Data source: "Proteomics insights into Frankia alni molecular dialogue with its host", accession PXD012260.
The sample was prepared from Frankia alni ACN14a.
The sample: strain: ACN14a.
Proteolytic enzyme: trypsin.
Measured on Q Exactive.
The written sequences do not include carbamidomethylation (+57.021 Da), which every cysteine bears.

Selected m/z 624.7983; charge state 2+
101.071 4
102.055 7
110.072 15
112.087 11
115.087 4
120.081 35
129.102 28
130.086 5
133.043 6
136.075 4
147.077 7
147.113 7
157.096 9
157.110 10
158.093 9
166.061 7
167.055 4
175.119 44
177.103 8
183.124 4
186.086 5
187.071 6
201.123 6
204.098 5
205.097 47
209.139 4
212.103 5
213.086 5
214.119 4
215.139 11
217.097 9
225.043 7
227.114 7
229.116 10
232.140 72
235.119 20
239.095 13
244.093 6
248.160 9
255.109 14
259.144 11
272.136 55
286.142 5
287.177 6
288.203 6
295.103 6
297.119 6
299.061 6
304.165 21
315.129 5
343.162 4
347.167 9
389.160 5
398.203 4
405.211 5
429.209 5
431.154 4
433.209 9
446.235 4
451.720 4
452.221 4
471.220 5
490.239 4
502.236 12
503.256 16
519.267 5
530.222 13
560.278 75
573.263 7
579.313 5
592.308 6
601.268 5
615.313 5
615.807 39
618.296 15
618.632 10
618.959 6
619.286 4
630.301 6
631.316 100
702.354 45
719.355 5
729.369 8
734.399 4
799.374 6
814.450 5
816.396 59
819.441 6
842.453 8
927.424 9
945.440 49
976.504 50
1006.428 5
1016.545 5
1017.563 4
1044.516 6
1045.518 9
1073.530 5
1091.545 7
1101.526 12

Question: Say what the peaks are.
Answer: 175.119 y1, 232.140 y2, 347.167 y3, 446.235 y4, 503.256 y5, 560.278 y6, 631.316 y7, 702.354 y8, 816.396 y9, 945.440 y10, 1044.516 y11, 1101.526 y12, 205.097 b2, 304.165 b3, 433.209 b4, 157.110 y1-H2O, 158.093 y1-NH3, 429.209 y4-NH3, 799.374 y9-NH3, 927.424 y10-H2O, 530.222 b5-NH3, 601.268 b6-NH3, 177.103 a2, 405.211 a4, 129.102 internal GV-CO, 157.096 internal GV, 186.086 internal NA, 201.123 internal VE-CO, 214.119 internal GGV, 229.116 internal VE, 244.093 internal EN, 286.142 internal GVE, 297.119 internal ENA-H2O, 315.129 internal ENA, 343.162 internal VEN, 102.055 imm. E, 112.087 imm. R-NH3, 120.081 imm. F

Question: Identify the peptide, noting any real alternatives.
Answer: FGVENAAGGVDGR [0.90]
Looks chimeric with: RDPNFVLCAR (2+), giving 272.136 b2, 519.267 y4, 630.301 b5, 729.369 b6, 842.453 b7, 976.504 y8